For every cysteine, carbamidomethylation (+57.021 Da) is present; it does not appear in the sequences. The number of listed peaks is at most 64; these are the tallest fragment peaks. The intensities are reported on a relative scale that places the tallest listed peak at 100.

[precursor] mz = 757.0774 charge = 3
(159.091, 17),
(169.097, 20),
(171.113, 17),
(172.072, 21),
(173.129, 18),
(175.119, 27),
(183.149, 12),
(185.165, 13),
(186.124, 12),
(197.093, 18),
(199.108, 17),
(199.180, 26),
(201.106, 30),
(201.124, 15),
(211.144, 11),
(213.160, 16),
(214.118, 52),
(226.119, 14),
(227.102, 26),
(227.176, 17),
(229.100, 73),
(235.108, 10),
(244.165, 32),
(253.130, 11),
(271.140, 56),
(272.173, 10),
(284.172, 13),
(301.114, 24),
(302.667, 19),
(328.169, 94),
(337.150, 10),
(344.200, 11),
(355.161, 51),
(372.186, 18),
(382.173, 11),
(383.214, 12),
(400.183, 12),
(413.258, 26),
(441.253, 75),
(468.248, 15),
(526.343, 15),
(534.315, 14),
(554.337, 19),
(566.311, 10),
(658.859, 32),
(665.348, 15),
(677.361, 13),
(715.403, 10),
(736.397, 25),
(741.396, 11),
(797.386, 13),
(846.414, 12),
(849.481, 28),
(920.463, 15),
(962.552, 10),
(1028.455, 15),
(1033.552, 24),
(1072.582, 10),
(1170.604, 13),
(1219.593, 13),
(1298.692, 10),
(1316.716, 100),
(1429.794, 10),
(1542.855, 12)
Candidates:
1) VNGEPMVLLPEQILAMHLHK (99%)
Mods: none
Error: -0.8 ppm
Cleavages seen: 11 of 19
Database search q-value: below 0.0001
Precursor neutral mass: 2268.210 Da
Assignments: 1316.72: y(11), 328.17: PMV internal, 441.25: PMVL internal, 271.14: b(3), 214.12: b(2), 355.16: PEQ internal, 658.86: y(11)²⁺, 849.48: y(7), 736.40: y(6), 301.11: NGE internal, 554.34: PMVLL internal, 372.19: a(4), 197.09: b(2)-NH3, 665.35: y(5), 468.25: LPEQ internal, 534.32: y(4), 284.17: y(2), 400.18: b(4), 186.12: a(2), 382.17: b(4)-H2O, 344.20: MVL internal, 253.13: b(3)-H2O, 1429.79: y(12), 715.40: y(12)²⁺, 1298.69: y(11)-H2O, 962.55: y(8), 337.15: PEQ-H2O internal

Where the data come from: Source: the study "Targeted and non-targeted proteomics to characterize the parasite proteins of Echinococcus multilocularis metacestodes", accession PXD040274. Species: Echinococcus multilocularis. Recorded for this sample: material: metacestode vesicle tissue; method: nanoLC C18, Q Exactive, data-dependent label-free. Peptides were generated by digestion with trypsin. Fragmented by HCD.